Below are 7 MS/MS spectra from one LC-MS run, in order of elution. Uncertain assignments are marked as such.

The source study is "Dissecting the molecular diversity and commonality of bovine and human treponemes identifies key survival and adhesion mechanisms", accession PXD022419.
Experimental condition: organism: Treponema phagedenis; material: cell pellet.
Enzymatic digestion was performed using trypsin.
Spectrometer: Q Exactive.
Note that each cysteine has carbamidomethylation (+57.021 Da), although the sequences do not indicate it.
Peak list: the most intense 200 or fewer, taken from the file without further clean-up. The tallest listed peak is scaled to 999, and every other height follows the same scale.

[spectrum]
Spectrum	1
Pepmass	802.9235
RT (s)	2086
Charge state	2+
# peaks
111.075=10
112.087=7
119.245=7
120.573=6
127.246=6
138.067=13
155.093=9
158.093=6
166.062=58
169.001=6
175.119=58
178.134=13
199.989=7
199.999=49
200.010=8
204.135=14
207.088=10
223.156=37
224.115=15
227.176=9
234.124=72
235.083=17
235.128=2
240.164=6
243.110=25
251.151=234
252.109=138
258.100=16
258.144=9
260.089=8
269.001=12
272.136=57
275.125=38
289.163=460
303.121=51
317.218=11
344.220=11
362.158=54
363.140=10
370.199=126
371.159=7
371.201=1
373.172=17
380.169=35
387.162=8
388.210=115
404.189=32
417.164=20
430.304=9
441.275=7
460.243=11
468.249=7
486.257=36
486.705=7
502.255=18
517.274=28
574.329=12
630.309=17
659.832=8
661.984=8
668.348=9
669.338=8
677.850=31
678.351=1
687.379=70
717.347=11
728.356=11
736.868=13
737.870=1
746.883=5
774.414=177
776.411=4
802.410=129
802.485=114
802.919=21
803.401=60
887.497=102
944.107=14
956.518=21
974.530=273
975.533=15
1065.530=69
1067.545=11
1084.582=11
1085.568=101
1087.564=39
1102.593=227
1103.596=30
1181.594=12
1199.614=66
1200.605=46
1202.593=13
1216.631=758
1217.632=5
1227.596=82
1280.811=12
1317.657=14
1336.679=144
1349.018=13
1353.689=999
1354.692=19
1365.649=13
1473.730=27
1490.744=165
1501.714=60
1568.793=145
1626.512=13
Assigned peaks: none made
Candidate peptides: unidentified
Some peaks fit a peptide that may have been co-isolated: LHHNQSLSGLLDNR/2 at m/z 802.42, with 175.119 (y1); 251.151 (b2); 289.163 (y2); 388.210 (b3); 404.189 (y3); 502.255 (b4); 517.274 (y4); 630.309 (b5); 687.379 (y6); 717.347 (b6); 774.414 (y7); 887.497 (y8); 974.530 (y9); 1087.564 (b10); 1216.631 (y11); 1353.689 (y12); 1490.744 (y13)

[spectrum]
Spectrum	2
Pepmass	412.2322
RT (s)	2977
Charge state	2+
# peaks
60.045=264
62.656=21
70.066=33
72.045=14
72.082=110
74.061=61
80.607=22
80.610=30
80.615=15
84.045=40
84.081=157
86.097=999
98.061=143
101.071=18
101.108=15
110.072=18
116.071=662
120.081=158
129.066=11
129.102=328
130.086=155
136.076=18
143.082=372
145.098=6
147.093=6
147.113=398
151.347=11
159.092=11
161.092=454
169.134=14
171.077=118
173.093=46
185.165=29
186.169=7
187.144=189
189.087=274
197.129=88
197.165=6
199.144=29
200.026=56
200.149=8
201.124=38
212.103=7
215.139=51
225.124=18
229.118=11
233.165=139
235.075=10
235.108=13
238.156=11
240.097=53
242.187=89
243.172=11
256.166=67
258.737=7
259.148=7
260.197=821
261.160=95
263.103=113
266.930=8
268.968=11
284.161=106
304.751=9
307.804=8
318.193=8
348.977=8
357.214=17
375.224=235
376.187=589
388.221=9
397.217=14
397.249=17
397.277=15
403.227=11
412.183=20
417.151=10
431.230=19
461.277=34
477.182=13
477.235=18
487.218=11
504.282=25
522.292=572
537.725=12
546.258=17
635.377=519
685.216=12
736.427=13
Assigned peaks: 147.113 (y1); 260.197 (y2); 375.224 (y3); 522.292 (y4); 635.377 (y5); 318.193 (y5++); 736.427 (y6); 189.087 (b2); 129.102 (y1-H2O); 130.086 (y1-NH3); 242.187 (y2-H2O); 243.172 (y2-NH3); 357.214 (y3-H2O); 504.282 (y4-H2O); 171.077 (b2-H2O); 284.161 (b3-H2O); 431.230 (b4-H2O); 546.258 (b5-H2O); 60.045 (a1); 161.092 (a2); 403.227 (precursor-H2O++); 187.144 (TL-CO internal); 197.129 (TL-H2O internal); 201.124 (DL-CO internal); 215.139 (TL internal); 229.118 (DL internal); 233.165 (LF-CO internal); 235.108 (FD-CO internal); 261.160 (LF internal); 263.103 (FD internal); 376.187 (LFD internal); 477.235 (TLFD internal); 74.061 (imm(T)); 84.081 (imm(K-NH3)); 86.097 (imm(L/I)); 101.108 (imm(K)); 120.081 (imm(F))
Candidate peptides:
1) STLFDLK - 98%
Chemical formula: C38H62N8O12

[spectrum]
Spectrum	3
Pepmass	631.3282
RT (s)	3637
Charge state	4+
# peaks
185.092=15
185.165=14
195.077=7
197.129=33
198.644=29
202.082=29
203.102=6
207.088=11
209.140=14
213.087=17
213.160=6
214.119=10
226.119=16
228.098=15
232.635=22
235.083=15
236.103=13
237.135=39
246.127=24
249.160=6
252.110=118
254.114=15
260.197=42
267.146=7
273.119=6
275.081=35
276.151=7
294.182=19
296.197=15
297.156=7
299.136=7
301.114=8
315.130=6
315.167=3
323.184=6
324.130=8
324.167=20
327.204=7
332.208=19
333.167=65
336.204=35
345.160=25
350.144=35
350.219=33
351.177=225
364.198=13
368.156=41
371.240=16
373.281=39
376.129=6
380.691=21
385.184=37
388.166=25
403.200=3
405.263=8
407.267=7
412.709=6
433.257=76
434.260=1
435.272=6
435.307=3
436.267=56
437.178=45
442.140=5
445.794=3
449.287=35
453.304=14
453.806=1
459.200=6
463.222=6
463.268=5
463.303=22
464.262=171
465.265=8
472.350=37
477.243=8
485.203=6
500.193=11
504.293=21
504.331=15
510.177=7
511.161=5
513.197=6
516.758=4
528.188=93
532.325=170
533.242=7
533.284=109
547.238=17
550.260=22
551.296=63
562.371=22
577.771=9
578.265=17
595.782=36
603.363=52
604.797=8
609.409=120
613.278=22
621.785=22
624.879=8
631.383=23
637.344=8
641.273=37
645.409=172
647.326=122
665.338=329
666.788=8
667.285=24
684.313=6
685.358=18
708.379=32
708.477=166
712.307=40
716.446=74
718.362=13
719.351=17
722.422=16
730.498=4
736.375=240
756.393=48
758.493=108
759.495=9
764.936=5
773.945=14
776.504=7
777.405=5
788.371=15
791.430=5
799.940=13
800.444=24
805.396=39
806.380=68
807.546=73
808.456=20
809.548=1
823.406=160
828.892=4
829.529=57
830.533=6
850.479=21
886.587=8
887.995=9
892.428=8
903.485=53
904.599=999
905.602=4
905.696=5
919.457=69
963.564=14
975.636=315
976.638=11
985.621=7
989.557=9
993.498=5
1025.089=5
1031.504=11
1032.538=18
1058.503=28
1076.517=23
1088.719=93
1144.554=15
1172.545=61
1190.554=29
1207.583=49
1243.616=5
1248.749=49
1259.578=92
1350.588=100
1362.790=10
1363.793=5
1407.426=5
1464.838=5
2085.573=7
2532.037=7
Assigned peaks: none made
Candidate peptides: unknown
Some peaks fit a peptide that may have been co-isolated: ETIYADYIFK/2 at m/z 631.82, with 294.182 (y2); 407.267 (y3); 685.358 (y5); 756.393 (y6); 919.457 (y7); 1032.538 (y8)

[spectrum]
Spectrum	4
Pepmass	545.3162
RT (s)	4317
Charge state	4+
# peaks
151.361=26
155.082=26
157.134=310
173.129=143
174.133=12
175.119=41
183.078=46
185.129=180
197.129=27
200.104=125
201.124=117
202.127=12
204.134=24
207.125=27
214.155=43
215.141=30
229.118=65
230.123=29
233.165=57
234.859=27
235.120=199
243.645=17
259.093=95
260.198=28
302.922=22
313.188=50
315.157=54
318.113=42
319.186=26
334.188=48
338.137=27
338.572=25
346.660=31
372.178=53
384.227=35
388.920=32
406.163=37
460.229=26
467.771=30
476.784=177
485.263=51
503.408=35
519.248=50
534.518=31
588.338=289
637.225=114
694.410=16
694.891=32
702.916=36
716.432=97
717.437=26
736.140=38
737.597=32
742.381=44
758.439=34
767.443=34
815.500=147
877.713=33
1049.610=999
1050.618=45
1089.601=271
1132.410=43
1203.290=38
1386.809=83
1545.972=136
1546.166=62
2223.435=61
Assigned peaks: none made
Candidate peptides: unknown
Some peaks fit a peptide that may have been co-isolated: ALAQLFEELIPHVKPGVSTK/4 at m/z 545.06, with 185.129 (b2); 384.227 (b4); 588.338 (y6); 716.432 (y7); 815.500 (y8); 1049.610 (y10)

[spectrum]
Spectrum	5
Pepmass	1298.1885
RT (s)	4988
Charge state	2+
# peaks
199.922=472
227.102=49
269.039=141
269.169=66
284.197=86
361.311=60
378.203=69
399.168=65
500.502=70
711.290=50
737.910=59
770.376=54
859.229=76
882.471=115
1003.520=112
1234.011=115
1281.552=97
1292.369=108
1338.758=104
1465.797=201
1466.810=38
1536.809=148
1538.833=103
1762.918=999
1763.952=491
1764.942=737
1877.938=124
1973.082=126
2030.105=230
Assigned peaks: none made
Candidate peptides: unidentified

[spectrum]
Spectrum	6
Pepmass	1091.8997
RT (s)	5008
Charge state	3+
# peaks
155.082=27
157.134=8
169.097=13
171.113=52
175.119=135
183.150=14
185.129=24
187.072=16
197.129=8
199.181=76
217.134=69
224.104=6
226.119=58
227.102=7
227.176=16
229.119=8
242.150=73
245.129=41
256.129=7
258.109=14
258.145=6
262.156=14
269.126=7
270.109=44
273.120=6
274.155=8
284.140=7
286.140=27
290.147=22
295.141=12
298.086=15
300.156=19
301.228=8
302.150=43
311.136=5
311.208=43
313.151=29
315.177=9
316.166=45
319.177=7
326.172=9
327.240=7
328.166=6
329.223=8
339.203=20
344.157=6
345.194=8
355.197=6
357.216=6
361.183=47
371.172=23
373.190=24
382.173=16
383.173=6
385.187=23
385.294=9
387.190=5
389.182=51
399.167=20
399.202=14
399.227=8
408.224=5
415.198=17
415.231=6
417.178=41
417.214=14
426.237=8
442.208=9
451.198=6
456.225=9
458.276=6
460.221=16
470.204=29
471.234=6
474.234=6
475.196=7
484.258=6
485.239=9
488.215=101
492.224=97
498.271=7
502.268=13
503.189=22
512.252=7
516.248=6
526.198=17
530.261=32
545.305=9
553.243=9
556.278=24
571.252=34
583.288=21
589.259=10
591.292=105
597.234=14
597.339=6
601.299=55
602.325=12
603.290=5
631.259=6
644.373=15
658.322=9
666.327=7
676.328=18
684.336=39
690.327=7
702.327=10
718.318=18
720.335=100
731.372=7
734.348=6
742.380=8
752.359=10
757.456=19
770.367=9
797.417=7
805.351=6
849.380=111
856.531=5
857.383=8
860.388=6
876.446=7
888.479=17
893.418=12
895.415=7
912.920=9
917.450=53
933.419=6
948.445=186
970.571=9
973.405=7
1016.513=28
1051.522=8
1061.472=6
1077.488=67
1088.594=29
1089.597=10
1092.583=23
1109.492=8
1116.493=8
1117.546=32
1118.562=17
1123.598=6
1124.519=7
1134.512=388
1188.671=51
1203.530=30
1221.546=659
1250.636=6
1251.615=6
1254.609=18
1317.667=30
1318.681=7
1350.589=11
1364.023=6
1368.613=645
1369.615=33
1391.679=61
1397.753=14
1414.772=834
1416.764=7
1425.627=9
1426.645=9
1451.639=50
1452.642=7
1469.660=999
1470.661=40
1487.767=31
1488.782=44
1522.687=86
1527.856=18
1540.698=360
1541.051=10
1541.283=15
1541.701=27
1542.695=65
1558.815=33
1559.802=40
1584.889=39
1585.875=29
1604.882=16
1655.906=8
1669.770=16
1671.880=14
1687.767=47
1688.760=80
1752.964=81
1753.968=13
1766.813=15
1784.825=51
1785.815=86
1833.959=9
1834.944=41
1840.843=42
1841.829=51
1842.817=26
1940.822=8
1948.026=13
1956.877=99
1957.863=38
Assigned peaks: 888.479 (y8); 1088.594 (y10); 602.325 (y11++); 1317.667 (y12); 1487.767 (y14); 1558.815 (y15); 1671.880 (y16); 1834.944 (y17); 1948.026 (y18); 171.113 (b2); 242.150 (b3); 1089.597 (y10 iso1); 1318.681 (y12 iso1); 1488.782 (y14 iso1)
Candidate peptides:
1) AVALDPQSYFAYIYLAGINDSLGNKEEAIK - 80%
2) another sequence or form - 20%
Looks chimeric with: IIDGPFATFSGEVEEVMADR/2 at m/z 1092.02, with 175.119 (y1); 227.176 (b2); 290.147 (y2); 361.183 (y3); 399.227 (b4); 492.224 (y4); 591.292 (y5); 720.335 (y6); 849.380 (y7); 948.445 (y8); 1077.488 (y9); 1134.512 (y10); 1221.546 (y11); 1368.613 (y12); 1469.660 (y13); 1540.698 (y14); 1687.767 (y15); 1784.825 (y16); 1841.829 (y17); 1956.877 (y18)

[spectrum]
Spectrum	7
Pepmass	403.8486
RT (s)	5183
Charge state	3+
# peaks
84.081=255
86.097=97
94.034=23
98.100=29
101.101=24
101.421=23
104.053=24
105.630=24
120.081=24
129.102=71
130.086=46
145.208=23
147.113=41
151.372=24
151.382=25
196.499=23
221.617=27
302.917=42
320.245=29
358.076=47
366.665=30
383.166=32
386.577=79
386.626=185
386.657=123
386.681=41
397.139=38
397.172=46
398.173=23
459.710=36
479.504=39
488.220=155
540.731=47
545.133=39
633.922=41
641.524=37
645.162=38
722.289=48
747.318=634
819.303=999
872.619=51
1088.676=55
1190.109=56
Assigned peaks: none made
Candidate peptides: none found